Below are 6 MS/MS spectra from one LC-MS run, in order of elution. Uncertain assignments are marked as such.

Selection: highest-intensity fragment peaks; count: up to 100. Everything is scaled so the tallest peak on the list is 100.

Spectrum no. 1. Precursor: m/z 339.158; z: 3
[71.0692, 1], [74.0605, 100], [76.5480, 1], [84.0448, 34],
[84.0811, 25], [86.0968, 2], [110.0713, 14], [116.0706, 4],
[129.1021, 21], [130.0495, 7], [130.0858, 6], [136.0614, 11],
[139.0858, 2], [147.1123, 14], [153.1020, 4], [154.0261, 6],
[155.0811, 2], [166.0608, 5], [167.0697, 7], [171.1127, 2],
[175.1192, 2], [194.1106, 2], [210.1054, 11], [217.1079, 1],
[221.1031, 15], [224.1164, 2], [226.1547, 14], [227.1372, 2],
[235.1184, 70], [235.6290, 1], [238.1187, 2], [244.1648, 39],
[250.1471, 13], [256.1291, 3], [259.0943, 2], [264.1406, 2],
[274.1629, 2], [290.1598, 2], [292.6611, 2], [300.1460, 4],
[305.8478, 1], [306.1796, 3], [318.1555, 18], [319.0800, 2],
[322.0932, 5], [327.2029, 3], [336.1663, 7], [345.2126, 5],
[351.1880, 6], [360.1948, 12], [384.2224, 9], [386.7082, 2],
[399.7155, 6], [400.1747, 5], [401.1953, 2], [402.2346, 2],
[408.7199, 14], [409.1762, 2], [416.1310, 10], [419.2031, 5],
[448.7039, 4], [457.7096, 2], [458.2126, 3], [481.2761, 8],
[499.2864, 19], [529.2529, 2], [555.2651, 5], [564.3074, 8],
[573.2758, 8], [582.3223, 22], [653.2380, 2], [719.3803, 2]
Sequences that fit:
1) TPHT[Phospho]PGTPK (secure)
Neutral mass: 1014.452 Da
Explained peaks:
mz,ion
74.06,y1^2
84.08,Imm-K-17
110.07,Imm-H
129.10,y1-18
130.09,y1-17
147.11,y1
155.08,int. PG
171.11,a2
210.11,b4-98^2
226.15,y2-18
227.14,y2-17
235.12,int. PH
238.12,int. PGT-18
244.16,y2
250.15,y5^2
256.13,int. PGT
259.09,b4^2
318.16,b3-18
319.08,int. HT[Phospho]
327.20,y3-18
336.17,b3
345.21,y3
360.19,y7-98^2
384.22,y4-18
400.17,y7-18^2
402.23,y4
408.72,y8-98^2
416.13,int. PHT[Phospho]
419.20,b4-98
448.70,y8-18^2
457.71,y8^2
481.28,y5-18
499.29,y5
573.28,b6-98
582.32,y6-98
653.24,b6-18
719.38,y7-98

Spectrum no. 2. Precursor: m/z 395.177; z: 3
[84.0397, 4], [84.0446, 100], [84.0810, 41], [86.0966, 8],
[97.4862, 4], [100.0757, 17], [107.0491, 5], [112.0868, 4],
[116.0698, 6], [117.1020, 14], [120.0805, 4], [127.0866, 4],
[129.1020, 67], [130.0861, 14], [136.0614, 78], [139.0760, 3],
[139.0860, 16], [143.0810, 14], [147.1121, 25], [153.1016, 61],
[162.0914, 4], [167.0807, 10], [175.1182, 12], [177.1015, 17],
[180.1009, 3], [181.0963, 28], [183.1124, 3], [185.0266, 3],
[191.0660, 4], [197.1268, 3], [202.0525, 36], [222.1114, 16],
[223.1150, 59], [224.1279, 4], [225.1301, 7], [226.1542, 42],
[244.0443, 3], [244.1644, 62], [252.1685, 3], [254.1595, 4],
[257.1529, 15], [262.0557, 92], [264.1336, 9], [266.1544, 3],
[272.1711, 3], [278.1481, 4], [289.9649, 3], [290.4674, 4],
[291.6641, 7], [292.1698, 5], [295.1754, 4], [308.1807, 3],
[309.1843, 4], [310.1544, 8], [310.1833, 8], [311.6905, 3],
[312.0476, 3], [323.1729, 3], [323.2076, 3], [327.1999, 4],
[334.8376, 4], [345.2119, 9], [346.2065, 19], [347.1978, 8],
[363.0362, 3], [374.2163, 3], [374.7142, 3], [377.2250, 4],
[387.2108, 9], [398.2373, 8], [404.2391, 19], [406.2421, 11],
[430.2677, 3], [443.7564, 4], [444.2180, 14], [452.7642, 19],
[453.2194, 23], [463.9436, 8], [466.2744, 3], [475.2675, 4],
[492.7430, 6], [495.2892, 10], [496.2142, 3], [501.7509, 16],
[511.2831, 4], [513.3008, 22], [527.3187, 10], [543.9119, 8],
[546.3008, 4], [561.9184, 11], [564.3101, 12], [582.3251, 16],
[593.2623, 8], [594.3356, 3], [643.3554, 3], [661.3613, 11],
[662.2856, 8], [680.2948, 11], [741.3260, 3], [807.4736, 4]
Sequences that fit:
1) T[Phospho]PPKS[Phospho]PATPK (probable)
2) T[Phospho]PPKSPAT[Phospho]PK (outside chance)
Positional isomers that this scan does not fully resolve.
Neutral mass: 1182.509 Da
Explained peaks for the leading candidate:
mz,ion
84.08,Imm-K-17
129.10,y1-18
130.09,y1-17
147.11,y1
181.10,b2-98
226.15,y2-18
244.16,y2
257.15,y5^2
278.15,b3-98
291.66,y6-98^2
323.21,int. PPK
327.20,y3-18
334.84,y9^3
345.21,y3
398.24,y4-18
404.24,y8-98^2
406.24,b4-98
444.22,y8-18^2
452.76,y9-98^2
453.22,y8^2
492.74,y9-18^2
495.29,y5-18
501.75,y9^2
513.30,y5
582.33,y6-98
662.29,y6-18
680.29,y6
741.33,b7-98
807.47,y8-98

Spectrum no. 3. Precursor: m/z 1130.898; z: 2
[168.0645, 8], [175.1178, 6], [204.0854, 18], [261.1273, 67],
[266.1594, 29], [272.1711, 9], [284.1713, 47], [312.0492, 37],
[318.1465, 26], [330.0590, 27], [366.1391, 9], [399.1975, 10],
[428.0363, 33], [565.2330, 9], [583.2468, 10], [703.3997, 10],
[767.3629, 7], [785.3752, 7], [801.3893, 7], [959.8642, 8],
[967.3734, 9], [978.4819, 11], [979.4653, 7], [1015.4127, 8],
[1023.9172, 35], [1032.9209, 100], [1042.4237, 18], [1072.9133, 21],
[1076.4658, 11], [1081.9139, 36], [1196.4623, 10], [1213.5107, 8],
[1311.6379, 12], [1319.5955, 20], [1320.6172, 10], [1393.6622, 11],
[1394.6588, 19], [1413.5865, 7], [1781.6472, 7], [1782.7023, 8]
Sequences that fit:
1) KDDSHS[Phospho]AEDS[Phospho]EDEKEDHK (probable)
Neutral mass: 2259.781 Da
Explained peaks:
mz,ion
266.16,y2-18
284.17,y2
399.20,y3
565.23,b5-18
583.25,b5
767.36,y6-18
785.38,y6
967.37,b9-98
1081.91,precursor-98^2
1413.59,y12-98

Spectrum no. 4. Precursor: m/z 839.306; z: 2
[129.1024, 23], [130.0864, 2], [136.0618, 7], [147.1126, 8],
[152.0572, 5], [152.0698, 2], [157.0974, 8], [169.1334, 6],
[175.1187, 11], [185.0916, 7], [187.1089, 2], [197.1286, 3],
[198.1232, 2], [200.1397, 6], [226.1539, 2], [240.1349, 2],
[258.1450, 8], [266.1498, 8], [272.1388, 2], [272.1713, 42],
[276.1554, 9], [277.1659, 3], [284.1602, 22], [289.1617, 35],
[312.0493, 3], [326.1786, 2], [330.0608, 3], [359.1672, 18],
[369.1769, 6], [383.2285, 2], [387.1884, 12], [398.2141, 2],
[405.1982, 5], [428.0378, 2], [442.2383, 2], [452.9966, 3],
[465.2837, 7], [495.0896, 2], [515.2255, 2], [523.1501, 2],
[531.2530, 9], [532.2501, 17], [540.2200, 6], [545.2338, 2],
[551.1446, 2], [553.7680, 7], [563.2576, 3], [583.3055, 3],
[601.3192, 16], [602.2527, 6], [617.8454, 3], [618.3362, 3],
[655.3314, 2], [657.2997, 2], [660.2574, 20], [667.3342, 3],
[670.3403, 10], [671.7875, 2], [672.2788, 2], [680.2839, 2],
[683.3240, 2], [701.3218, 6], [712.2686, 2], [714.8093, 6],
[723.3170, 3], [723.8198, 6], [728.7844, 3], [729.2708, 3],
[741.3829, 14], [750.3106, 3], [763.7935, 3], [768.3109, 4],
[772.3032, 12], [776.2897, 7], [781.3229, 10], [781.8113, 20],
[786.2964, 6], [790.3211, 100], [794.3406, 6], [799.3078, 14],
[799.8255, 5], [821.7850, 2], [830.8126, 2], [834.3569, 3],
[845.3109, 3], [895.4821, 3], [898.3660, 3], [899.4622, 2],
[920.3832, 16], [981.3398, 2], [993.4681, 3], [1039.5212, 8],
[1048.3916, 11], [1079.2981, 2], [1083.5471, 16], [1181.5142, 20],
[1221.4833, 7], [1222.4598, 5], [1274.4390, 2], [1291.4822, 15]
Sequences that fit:
1) RSDGEDGS[Phospho]FDQDNR (probable)
Taxon: Macaca mulatta
Neutral mass: 1676.597 Da
Explained peaks:
mz,ion
175.12,y1
272.14,y2-17
289.16,y2
359.17,b3
515.23,y4-17
532.25,y4
545.23,b5
660.26,b6
712.27,y13-98^2
786.30,b8-98
790.32,precursor-98^2
794.34,y6
920.38,y8-98
1048.39,b10-98
1221.48,y11-98
1274.44,b11
1291.48,b12-98

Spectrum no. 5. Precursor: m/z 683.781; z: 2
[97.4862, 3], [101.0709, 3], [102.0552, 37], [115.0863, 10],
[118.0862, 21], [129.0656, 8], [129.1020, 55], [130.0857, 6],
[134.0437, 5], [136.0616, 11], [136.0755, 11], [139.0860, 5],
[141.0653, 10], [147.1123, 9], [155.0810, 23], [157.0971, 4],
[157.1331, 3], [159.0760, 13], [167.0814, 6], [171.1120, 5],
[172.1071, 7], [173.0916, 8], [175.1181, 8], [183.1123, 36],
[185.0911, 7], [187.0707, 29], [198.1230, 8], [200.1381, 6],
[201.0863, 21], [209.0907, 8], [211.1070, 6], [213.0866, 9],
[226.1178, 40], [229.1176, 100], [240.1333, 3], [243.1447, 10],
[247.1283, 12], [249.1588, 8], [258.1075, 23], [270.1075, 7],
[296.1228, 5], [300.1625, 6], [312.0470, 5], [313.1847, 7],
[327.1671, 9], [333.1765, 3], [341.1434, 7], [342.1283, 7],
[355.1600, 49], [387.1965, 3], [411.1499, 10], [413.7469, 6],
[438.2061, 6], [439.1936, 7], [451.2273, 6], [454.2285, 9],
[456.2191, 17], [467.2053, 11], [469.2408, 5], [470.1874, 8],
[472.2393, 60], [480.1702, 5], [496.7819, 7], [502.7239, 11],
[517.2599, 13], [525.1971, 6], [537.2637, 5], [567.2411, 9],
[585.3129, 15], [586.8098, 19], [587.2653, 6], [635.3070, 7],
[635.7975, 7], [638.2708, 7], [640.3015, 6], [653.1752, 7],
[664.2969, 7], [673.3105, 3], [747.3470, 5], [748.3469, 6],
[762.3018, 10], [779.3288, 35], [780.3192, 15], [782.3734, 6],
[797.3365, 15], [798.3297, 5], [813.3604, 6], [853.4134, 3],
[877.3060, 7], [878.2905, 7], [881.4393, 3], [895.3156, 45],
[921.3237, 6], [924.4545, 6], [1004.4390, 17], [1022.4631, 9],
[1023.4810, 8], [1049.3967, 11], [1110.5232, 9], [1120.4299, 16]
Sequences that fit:
1) NKGSS[Phospho]PEDPGAEV (probable)
Neutral mass: 1365.547 Da
Explained peaks:
mz,ion
102.06,Imm-E
118.09,y1
226.12,b2-17
229.12,y2-18
243.14,b2
247.13,y2
258.11,int. GAE
270.11,int. DPG
300.16,b3
341.14,int. DPGA
342.13,int. PED
355.16,int. PGAE
387.20,b4
454.23,y5-18
456.22,b5-98
472.24,y5
525.20,b10^2
567.24,int. PEDPGA
587.27,y6
797.34,b8-98
813.36,y8
877.31,b8-18
878.29,b8-17
895.32,b8
1022.46,b11-98
1049.40,b10
1120.43,b11

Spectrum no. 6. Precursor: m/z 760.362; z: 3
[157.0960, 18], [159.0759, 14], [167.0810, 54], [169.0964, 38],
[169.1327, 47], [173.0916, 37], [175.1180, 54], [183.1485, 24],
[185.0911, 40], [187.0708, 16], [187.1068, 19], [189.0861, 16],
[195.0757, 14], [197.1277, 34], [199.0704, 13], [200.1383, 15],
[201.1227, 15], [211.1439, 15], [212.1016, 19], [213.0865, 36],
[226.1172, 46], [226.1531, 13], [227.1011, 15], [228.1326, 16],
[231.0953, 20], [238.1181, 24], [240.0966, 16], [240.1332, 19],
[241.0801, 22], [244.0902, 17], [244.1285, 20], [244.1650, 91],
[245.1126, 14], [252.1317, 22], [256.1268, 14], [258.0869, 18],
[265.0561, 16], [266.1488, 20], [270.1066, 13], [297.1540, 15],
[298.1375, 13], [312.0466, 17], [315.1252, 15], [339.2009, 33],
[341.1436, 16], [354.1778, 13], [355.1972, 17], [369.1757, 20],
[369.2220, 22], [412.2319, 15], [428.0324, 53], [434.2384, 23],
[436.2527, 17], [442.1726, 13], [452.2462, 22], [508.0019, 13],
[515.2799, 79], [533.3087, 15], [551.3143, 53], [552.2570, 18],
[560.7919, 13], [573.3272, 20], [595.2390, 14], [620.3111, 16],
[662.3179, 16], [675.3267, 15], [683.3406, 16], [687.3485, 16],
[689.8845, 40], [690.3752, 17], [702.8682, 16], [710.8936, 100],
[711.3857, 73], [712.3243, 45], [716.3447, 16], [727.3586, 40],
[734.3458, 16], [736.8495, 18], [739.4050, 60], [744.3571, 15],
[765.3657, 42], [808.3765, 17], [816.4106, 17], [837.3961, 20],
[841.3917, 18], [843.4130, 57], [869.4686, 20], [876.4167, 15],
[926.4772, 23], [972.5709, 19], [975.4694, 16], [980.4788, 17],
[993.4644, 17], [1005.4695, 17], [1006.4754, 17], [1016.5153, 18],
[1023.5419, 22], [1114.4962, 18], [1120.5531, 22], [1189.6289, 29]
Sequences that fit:
1) VPPASVPC[Carbamidomethyl]PSPS[Phospho]PGPSAVPSSPK (uncertain)
2) VPPASVPC[Carbamidomethyl]PS[Phospho]PSPGPSAVPSSPK (uncertain)
Positional isomers that this scan does not fully resolve.
Neutral mass: 2278.064 Da
Explained peaks for the leading candidate:
mz,ion
157.10,y3-18^2
169.13,a2
197.13,b2
226.15,y2-18
238.12,int. PAS-18
244.17,y2
252.13,int. PGP
256.13,int. PAS
266.15,int. PPA
355.20,int. PASV
369.18,int. PSSP
434.24,b5-18
442.17,int. PC[Carbamidomethyl]PS
452.25,b5
515.28,y5
533.31,b6-18
551.31,b6
687.35,y15-98^2
869.47,y9
926.48,y10
993.46,y20^2
1023.54,y11
1189.63,y13-98

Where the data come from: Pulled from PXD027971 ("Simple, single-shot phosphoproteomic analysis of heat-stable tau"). Species listed for the study: Macaca mulatta and Rattus norvegicus. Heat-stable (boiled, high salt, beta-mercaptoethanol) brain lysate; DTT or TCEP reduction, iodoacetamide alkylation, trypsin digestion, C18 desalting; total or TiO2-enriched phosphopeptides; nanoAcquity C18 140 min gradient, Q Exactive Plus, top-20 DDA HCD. Recorded for this sample: material: dorsolateral prefrontal cortex; time: 25.3 years of age; age group: aged; extract: heat-stable fraction, TiO2 phosphopeptide enrichment. Proteins were subjected to digestion with trypsin.